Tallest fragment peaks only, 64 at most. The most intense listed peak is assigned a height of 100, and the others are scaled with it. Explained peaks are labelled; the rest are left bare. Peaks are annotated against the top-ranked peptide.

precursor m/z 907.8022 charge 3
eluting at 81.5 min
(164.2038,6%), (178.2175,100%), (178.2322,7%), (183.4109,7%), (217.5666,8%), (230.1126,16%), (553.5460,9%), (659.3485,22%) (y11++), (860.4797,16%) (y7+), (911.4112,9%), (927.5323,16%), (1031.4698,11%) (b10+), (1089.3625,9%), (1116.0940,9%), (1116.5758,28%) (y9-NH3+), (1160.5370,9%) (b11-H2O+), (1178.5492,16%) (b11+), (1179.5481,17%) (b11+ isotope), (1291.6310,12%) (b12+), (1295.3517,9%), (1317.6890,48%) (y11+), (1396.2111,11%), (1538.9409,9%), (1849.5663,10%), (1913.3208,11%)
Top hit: LGYAGNTEPQFIIPSC[Carbamidomethyl]IAIK[GG]ESAK
Estimated confidence: tentative, 50%
Next best: LGYAGNTEPQFIIPSC[Carbamidomethyl]IAIKESAK[GG] (speculative, 10%)
Neutral mass: 2720.385 Da

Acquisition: This sample is of Homo sapiens origin. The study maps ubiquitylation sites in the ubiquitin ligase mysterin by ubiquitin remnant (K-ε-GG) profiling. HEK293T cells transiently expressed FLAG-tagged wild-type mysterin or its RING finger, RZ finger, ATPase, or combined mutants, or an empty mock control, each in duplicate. The sample: strain: HEK293T; material: cells; genotype: mysterin wild type overexpression; extract: K-ε-GG ubiquitin remnant peptide enrichment. Proteins were subjected to digestion with trypsin. Setup: Orbitrap Fusion Lumos, HCD.